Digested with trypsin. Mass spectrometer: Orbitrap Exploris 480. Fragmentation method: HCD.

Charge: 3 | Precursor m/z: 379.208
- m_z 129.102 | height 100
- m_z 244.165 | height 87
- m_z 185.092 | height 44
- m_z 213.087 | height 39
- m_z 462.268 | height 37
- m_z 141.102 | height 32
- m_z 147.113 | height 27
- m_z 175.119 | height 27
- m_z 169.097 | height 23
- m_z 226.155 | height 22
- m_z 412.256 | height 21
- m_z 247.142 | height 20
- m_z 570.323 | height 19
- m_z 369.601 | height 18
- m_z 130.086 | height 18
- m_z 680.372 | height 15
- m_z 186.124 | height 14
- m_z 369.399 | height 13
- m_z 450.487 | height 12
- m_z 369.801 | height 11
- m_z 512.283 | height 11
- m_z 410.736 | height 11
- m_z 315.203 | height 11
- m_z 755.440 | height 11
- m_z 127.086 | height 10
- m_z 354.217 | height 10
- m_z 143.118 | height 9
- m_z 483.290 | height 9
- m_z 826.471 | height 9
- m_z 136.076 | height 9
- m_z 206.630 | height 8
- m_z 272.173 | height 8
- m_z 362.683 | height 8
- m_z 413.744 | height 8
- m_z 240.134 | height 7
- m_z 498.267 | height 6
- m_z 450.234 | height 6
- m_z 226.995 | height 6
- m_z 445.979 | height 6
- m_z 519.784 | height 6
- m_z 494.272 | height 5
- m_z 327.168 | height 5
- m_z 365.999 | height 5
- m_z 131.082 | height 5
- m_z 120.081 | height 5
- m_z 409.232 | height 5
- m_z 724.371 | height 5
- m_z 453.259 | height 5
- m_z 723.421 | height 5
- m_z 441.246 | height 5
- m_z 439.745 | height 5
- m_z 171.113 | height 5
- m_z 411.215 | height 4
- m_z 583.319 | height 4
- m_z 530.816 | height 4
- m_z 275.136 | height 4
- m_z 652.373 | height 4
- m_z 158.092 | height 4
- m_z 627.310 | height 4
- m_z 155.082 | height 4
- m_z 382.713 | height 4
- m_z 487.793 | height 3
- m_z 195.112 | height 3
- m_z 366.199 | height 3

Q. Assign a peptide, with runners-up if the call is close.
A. {"PDPAK[Carbamidomethyl]SAPAPK": "90%"}

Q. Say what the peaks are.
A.
ion	m/z
y1-H2O+	129.102
y1-NH3+	130.086
internal PA-CO	141.102
y1+	147.113
internal PA	169.097
a2+	185.092
y4++	206.630
b2+	213.087
y2-H2O+	226.155
internal APA	240.134
y2+	244.165
b5-NH3++	275.136
y3+	315.203
b6++	327.168
b7++	362.683
b8++	411.215
y4+	412.256
y8++	413.744
internal PAK[Carbamidomethyl]S	441.246
y9-H2O++	453.259
y9++	462.268
y5+	483.290
internal PAK[Carbamidomethyl]SA	512.283
y10++	519.784
y6+	570.323
b7+	724.371
y7+	755.440
y8+	826.471

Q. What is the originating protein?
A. Histone H2B type 1-H (H2BC9, Q93079), residues 2 to 12 (other genes whose proteins hold it: 2).

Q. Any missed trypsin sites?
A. No missed cleavages.